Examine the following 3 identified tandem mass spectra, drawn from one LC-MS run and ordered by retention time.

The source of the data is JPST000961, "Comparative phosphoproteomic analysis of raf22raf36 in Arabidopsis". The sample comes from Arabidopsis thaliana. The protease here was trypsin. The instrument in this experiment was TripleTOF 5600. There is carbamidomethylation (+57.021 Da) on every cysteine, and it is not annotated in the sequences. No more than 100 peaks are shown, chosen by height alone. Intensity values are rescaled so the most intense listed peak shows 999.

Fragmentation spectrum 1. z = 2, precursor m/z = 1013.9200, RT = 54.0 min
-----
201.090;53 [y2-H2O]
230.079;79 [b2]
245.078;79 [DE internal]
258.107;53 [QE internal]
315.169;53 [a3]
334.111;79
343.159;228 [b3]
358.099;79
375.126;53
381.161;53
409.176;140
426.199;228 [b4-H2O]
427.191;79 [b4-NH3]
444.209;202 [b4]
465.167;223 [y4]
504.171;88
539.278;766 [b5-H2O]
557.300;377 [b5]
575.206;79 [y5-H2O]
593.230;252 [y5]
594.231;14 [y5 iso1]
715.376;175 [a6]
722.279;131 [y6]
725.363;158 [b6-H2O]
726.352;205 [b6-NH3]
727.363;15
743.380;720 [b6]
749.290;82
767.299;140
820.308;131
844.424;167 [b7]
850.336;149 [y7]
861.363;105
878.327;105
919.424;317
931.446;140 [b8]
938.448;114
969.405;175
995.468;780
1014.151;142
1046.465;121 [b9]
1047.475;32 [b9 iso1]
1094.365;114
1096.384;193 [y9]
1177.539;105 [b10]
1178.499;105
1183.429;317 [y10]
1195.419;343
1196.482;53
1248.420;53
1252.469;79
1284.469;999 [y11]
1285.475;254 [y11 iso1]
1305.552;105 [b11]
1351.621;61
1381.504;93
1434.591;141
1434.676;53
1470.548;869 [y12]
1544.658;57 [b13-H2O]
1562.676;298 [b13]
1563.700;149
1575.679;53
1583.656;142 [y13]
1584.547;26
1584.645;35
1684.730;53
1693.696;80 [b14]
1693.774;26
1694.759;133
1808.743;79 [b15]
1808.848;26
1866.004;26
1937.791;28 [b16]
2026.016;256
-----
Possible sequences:
- DNLTLWTSDMQEQMDEA: 99%

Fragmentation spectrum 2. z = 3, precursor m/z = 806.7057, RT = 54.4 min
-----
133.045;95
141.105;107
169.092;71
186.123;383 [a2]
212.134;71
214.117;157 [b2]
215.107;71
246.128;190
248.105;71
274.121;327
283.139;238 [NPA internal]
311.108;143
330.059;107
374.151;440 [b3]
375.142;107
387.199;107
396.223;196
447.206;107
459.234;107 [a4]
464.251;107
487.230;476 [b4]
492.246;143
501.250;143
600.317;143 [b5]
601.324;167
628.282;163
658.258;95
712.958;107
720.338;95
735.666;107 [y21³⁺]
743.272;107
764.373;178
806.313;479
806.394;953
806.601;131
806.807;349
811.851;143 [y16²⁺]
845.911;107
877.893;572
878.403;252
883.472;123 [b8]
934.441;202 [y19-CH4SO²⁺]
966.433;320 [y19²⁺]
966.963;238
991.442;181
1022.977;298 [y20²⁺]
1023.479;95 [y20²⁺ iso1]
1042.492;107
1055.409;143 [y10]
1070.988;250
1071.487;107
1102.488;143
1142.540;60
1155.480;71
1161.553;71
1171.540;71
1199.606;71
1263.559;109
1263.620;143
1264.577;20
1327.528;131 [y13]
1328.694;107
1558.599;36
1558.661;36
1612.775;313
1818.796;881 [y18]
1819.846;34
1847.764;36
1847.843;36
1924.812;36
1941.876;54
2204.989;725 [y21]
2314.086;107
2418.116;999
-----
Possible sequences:
- NVCIIPVSAHGTNPASAAM[Oxidation]CGM[Oxidation]K: 90%

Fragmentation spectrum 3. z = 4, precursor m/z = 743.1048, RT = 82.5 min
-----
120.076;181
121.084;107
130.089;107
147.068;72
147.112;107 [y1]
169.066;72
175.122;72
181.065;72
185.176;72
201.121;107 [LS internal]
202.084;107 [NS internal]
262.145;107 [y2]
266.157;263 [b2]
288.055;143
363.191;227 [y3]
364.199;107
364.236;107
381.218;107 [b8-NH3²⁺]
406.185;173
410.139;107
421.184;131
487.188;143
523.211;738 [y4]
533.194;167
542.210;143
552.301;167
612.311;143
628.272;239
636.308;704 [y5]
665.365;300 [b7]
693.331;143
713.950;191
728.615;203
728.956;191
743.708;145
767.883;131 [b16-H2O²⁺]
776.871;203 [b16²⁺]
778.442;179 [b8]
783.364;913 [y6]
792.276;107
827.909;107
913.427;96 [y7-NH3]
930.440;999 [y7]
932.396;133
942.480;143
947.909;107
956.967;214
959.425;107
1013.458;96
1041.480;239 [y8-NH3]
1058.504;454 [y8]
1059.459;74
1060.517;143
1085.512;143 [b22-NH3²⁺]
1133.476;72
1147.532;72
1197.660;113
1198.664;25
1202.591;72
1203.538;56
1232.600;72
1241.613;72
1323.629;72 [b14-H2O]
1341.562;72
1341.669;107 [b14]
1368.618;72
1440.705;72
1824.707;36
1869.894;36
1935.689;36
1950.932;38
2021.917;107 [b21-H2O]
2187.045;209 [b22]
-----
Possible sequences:
- KHTGAGILSM[Oxidation]ANSGPNTNGSQFFICTDK: 90%